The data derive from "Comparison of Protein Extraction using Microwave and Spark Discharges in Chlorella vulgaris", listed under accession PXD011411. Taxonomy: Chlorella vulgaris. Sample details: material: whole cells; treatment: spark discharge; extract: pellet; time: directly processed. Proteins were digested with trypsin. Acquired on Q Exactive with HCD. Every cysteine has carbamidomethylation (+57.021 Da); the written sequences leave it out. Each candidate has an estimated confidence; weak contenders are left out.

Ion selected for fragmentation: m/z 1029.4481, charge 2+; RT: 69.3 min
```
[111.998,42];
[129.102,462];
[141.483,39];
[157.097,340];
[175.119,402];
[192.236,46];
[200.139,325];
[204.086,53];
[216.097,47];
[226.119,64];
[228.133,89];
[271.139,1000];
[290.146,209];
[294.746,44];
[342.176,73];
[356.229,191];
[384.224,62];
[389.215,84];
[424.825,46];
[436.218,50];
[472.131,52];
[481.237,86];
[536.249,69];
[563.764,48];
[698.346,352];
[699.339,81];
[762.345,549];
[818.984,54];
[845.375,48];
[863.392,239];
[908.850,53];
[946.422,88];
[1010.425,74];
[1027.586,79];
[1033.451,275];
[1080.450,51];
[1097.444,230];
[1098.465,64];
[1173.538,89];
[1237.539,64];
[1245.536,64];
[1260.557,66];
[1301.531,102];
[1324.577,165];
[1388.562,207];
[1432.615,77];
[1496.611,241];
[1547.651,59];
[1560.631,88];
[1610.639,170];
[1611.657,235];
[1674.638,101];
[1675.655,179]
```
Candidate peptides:
1. GVNINGDSGFSM(ox)TPEM(ox)VDR	0.99
Monoisotopic mass: 2056.8830 Da
Mass error: -0.7 ppm
Intensity explained: 62%
Bonds covered: 11 of 18
Source protein: Ammonium transporter (NDI2, A0A7G4RNI2)
Organism: Chlorella vulgaris
Observed mass: 2056.882 Da
Order not fixed by the main ion series: G1-V2, G6-S11, P14-E15
Ion assignments:
y1	175.119
y2	290.146
y3	389.215
y4	536.249
y6	762.345
y7	863.392
y8	1010.425
y14	1560.631
b2	157.097
b3	271.139
b4	384.224
y6-CH4SO	698.346
y7-H2O	845.375
y8-CH4SO	946.422
y12-CH4SO	1324.577
b5-NH3	481.237
a2	129.102
a4	356.229
internal NI-CO	200.139
internal NI	228.133
internal NIN	342.176